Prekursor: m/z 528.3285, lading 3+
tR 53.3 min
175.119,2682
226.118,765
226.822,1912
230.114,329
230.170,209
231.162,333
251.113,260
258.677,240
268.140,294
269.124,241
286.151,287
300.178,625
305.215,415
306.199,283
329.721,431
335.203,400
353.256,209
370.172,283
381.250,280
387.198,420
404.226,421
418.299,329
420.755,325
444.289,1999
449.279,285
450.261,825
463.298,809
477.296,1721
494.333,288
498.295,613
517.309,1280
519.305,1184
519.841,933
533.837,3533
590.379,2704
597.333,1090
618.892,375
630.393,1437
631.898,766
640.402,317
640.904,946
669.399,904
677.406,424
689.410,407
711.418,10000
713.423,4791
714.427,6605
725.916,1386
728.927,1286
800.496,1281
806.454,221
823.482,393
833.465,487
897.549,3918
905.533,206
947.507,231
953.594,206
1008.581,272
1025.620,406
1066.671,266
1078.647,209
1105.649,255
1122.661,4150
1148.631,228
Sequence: [TMTpro]-RPQPGLLLTQR, 99%
Mods: a TMTpro tag on the N-terminus
Precursor mass error: -0.2 ppm
Intensity explained: 44%
Neutral mass: 1581.964 Da
Annotation: y_1 (175.119) | internal PQ (226.118) | internal TQ (230.114) | b_1++ (231.162) | y_2-NH3 (286.151) | tag ion (305.215) | b_3-NH3++ (335.203) | internal PGLL (381.250) | y_3-NH3 (387.198) | y_3 (404.226) | b_5++ (420.755) | y_8++ (449.279) | b_6++ (477.296) | internal PGLLL (494.333) | y_4 (517.309) | b_7++ (533.837) | b_8++ (590.379) | y_5 (630.393) | b_9-H2O++ (631.898) | b_9++ (640.904) | b_3-NH3 (669.399) | y_7 (800.496) | b_5-NH3 (823.482) | y_8 (897.549) | b_6 (953.594) | y_9-NH3 (1008.581) | y_9 (1025.620) | b_7 (1066.671) | y_10 (1122.661)

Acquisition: The enzyme used for digestion was trypsin. Instrument: Orbitrap Fusion Lumos.